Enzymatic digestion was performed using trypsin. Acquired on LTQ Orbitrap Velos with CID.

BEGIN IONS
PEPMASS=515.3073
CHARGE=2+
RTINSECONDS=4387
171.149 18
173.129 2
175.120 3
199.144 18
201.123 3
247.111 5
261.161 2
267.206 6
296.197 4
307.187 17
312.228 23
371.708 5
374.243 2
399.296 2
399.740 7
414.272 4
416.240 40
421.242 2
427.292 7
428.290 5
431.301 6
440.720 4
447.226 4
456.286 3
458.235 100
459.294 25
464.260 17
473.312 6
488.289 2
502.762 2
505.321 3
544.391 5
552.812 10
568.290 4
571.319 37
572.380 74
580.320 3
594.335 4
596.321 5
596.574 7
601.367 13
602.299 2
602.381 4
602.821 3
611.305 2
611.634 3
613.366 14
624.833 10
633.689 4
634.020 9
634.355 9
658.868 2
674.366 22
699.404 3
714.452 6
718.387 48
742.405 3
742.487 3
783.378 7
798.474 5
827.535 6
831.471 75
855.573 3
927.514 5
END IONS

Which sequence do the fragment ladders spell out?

The precursor at m/z 515.3073 with charge 2+ has a neutral mass of 1028.600 Da.

The y series is read from the C-terminus and starts from water plus a proton (19.018):
y1 175.120: +156.102 = R
y(n) 458.235: +283.115 = a gap (could be P + W, in either order)
y(n) 571.319: +113.084 = L/I
y(n) 718.387: +147.068 = F
y(n) 831.471: +113.084 = L/I
Intact peptide (MH+) less the final y ion: 198.14 = a mass that would fit V + V

Beginning at a proton (1.007), read the b ions from the N-terminus:
b2 199.144: +198.137 = a mass that would fit V + V
b3 312.228: +113.084 = L/I
b4 459.294: +147.066 = F
b5 572.380: +113.086 = L/I
b7 798.474: +226.094 = a gap (could be E + P, in either order)
Remainder from the last b ion to MH+ minus water: 213.12 = a gap (could be G + R, or N + V, in either order)

b 798.474 plus y 175.120 differs from the neutral mass plus two protons by 57.02 = G

Putting the steps together: <198.137>LFL<226.094>GR. This is not a full sequence. Read L as L or I.

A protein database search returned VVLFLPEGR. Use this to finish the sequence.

198.137 Da is VV, whose residues add up to 198.137.
226.094 Da is PE, whose residues add up to 226.095.
Peptide mass: 1028.602 Da (calculated).

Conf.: 0.99
Ions assigned: 171.149 a2; 175.120 y1; 199.144 b2; 261.161 internal-LF; 312.228 b3; 374.243 internal-LFL; 416.240 y7 2+; 431.301 a4; 458.235 y4; 459.294 b4; 473.312 internal-VLFL; 571.319 y5; 572.380 b5; 718.387 y6; 798.474 b7; 831.471 y7